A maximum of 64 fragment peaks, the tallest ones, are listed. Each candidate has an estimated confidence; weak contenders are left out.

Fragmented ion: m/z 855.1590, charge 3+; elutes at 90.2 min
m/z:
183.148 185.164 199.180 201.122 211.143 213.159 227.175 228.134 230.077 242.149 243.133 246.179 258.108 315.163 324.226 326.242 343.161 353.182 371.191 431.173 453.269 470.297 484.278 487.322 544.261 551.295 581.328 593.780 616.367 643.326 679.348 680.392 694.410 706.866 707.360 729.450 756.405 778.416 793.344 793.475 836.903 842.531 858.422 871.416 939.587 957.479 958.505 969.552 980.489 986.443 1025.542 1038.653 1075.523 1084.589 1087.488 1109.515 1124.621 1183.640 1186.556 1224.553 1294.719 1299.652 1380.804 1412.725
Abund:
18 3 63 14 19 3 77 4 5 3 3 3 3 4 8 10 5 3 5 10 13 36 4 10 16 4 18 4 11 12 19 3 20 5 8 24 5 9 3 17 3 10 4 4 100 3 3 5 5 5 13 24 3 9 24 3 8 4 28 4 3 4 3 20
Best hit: ILVTDAKIDDVNDIVPLLEQLVK - confident
Mods: none
Precursor error: +1.2 ppm
Share of listed intensity explained: 71%
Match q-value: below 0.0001
Order taken from the database: T4-D9, N12-D13, Q20-L21, V22-K23
What each peak is: [(939.587, "y8"), (227.175, "b2"), (199.180, "a2"), (470.297, "y8++"), (1038.653, "y9"), (729.450, "y6"), (694.410, "internal PLLEQL"), (1412.725, "b13"), (211.143, "internal PL"), (581.328, "internal PLLEQ"), (183.148, "internal PL-CO"), (201.122, "internal VT"), (453.269, "internal PLLE"), (616.367, "y5"), (326.242, "b3"), (487.322, "y4"), (842.531, "y7"), (1084.589, "b10"), (324.226, "internal PLL"), (230.077, "internal ND"), (371.191, "internal LEQ"), (343.161, "internal NDI"), (706.866, "b13++"), (969.552, "b9"), (1183.640, "b11"), (484.278, "internal LLEQ"), (315.163, "internal DAK"), (246.179, "y2"), (1380.804, "y12"), (243.133, "internal LE"), (242.149, "internal QL"), (353.182, "internal LEQ-H2O"), (258.108, "internal EQ"), (213.159, "internal LV"), (185.164, "internal LV-CO")]

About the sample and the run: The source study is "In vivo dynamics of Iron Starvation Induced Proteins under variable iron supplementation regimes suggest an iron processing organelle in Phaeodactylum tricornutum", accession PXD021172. This sample is of Phaeodactylum tricornutum origin. Recorded for this sample: material: cells. Digestion enzyme: trypsin. Run on Q Exactive Plus.